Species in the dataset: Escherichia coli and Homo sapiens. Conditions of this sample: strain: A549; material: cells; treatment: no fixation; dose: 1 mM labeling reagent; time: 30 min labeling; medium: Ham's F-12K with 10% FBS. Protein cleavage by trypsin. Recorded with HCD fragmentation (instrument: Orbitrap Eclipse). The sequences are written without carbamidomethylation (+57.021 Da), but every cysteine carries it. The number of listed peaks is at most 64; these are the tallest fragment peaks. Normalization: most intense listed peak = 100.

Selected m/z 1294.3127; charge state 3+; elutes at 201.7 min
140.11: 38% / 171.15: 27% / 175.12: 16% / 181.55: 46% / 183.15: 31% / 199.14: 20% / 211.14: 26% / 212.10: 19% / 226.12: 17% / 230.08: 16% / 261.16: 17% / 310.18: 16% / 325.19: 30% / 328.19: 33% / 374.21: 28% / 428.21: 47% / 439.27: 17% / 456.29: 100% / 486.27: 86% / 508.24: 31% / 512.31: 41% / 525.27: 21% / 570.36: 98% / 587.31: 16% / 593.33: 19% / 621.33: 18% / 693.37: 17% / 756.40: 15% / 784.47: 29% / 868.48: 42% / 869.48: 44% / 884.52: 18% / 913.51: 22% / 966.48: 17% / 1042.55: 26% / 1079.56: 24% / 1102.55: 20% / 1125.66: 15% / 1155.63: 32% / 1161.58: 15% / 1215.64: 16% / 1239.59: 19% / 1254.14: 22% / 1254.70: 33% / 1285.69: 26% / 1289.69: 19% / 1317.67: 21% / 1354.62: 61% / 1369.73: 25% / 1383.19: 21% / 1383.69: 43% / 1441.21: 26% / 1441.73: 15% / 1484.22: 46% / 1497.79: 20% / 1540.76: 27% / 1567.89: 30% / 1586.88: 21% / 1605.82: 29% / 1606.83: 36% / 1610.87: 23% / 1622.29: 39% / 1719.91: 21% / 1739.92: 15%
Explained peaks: 175.12 (y1+ +R), 456.29 (y3+ +PK(prop)), 784.47 (y6+ +TNI), 913.51 (y7+ +E), 1042.55 (y8+ +E), 1155.63 (y9+ +L), 1254.70 (y10+ +V), 1369.73 (y11+ +D), 1497.79 (y12+ +Q), 1610.87 (y13+ +L), 1739.92 (y14+ +E), 1161.58 (y20++), 1317.67 (y24++), 1383.19 (y25++ +M), 1484.22 (y27++ +SD), 1540.76 (y28++ +L), 1622.29 (y29++ +Y), 199.14 (b2+ +VV), 428.21 (b4+ +DN), 525.27 (b5+ +P), 439.27 (y3-NH3+), 1102.55 (y19-NH3++), 508.24 (b5-NH3+), 621.33 (b6-NH3+), 171.15 (a2+), 325.19 (int(NPI)), 328.19 (int(DVL)), 374.21 (int(PIY)), 1383.69 (y25++ isotope)
Top candidate: VVDNPIYLSDMGAALTGAESHELQDVLEETNIPK(prop)R, good
Mods: propionylation on K34
Chemical formula: C168H270N44O59S
Theoretical neutral mass: 3879.9200 Da
Precursor mass error: -1.0 ppm
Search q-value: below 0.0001
Neutral mass: 3879.916 Da
Order not shown by the fragments: D3-N4, S9-D10, G12-L15, T16-H21, T30-I32, P33-K34